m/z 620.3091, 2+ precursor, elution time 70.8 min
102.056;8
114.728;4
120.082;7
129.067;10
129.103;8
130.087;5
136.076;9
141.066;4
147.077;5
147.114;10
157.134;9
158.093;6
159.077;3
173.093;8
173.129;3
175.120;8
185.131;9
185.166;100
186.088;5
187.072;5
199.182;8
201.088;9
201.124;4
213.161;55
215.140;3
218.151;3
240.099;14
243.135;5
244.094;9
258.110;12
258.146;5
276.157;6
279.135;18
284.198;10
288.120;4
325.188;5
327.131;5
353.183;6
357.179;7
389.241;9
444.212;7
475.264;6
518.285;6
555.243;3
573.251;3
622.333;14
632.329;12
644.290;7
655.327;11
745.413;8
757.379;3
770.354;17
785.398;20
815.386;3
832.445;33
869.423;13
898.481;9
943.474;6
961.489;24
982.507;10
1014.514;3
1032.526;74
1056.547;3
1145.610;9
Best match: EQIVDSMVYR (0.99)
PTMs: none
Calculated mass: 1238.5965 Da
Mass error: +5.7 ppm
Bond coverage: 5 of 9
Protein match: homoisocitrate dehydrogenase (LYS12, Q5A9D9)
Taxon: Candida albicans
Measured neutral mass: 1238.604 Da
Explained peaks:
102.056  a1+
136.076  imm Y
158.093  y1-NH3+
175.120  y1+
240.099  b2-H2O+
258.110  b2+
353.183  b3-H2O+
655.327  y5+
770.354  y6+
869.423  y7+
982.507  y8+

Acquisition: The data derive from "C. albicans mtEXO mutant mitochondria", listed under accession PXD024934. The sample under study is from Candida albicans. Recorded for this sample: material: isolated mitochondria; extract: FASP trypsin digest. The digestion used trypsin. The fragmentation method was HCD, and the measurements were made on LTQ Orbitrap Elite.